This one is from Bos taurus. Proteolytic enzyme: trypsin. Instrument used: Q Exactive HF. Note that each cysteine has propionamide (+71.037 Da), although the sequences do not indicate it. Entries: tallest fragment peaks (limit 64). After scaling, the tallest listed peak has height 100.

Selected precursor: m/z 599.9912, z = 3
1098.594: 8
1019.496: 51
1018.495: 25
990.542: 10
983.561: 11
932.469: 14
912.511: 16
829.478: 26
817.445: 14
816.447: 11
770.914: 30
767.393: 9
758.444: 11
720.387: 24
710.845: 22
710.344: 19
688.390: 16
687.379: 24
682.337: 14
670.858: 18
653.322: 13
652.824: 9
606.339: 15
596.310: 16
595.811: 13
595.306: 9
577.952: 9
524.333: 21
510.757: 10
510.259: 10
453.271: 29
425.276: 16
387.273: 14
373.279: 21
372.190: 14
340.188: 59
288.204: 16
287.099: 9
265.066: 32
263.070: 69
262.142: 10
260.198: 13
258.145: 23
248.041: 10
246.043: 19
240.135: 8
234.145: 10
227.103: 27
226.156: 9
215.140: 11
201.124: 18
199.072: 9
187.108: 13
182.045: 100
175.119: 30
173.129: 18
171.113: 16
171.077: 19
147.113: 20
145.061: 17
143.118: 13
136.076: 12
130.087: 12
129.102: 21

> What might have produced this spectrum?
  SGLTVELDAPKPQDLSK, probability 0.99

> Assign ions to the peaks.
{"y1": 147.113, "y2": 234.145, "y6": 687.379, "y8": 912.511, "y9": 983.561, "y10": 1098.594, "y11^2": 606.339, "y12^2": 670.858, "y13^2": 720.387, "y14^2": 770.914, "b2": 145.061, "b3": 258.145, "y1-H2O": 129.102, "y1-NH3": 130.087, "b3-H2O": 240.135, "b12-NH3^2": 596.310}

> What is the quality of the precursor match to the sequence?
The m/z calculates to 599.9913, so the error is -0.1 ppm.